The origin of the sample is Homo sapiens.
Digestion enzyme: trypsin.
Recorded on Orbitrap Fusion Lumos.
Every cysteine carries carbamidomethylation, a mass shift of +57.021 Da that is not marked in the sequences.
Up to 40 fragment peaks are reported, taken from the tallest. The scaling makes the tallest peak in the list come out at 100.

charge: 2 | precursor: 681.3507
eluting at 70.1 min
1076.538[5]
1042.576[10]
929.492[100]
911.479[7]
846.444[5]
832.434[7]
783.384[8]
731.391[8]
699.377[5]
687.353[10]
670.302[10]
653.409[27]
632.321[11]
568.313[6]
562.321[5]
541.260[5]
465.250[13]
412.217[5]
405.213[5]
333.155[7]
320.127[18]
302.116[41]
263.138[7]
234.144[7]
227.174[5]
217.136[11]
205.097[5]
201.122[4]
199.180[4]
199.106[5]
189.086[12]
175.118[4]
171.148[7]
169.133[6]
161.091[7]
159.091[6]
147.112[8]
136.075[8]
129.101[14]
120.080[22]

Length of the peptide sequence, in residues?
Peptide length = 12 residues.

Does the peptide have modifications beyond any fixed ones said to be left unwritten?
No, none.

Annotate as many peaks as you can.
| m/z | ion |
|---|---|
| 147.112 | y1 |
| 632.321 | y5 |
| 731.391 | y6 |
| 832.434 | y7 |
| 929.492 | y8 |
| 465.250 | y8^2 |
| 1042.576 | y9 |
| 189.086 | b2 |
| 320.127 | b3 |
| 129.101 | y1-18 |
| 911.479 | y8-18 |
| 302.116 | b3-18 |
| 161.091 | a2 |
| 199.106 | internal PT |
| 201.122 | internal TV |
| 412.217 | internal PTVN |
| 541.260 | internal PTVNE |
| 670.302 | internal PTVNEE |

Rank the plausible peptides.
TSMLPTVNEELK (prob. 0.99)
Probably mixed in: FGQMLGSNMTEFHSQISK [z=3] - b2 205.097, y2 234.144, b3 333.155, y5 562.321, y6 699.377, y7 846.444, y9 1076.538